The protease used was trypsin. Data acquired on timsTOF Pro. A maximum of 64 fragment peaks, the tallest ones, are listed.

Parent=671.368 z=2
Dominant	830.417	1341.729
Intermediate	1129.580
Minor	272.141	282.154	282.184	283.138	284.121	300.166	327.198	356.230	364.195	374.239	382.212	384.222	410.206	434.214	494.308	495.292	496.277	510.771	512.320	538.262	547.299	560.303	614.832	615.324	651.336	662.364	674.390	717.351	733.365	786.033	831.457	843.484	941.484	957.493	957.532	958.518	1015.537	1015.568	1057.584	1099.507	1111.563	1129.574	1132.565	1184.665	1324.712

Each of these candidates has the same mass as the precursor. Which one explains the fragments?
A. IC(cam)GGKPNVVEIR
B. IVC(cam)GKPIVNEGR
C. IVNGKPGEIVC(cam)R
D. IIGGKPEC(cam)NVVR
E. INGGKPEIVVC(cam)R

C, that is, IVNGKPGEIVC(cam)R. b and y ion matches: 1 for A, 2 for B, 11 for C, 1 for D and 3 for E.

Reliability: high, 99%
Identified fragments: y3 (434.214); y4 (547.299); y6 (733.365); y7 (830.417); y8 (958.518); y9 (1015.537); y10 (1129.580); y11^2+ (614.832); b3 (327.198); b4 (384.222); b5 (512.320); y8-17 (941.484); y10-18 (1111.563); b5-18 (494.308); b5-17 (495.292); a4 (356.230); precursor-18^2+ (662.364); precursor (1341.729); int NGK (300.166); int PGEIV (496.277)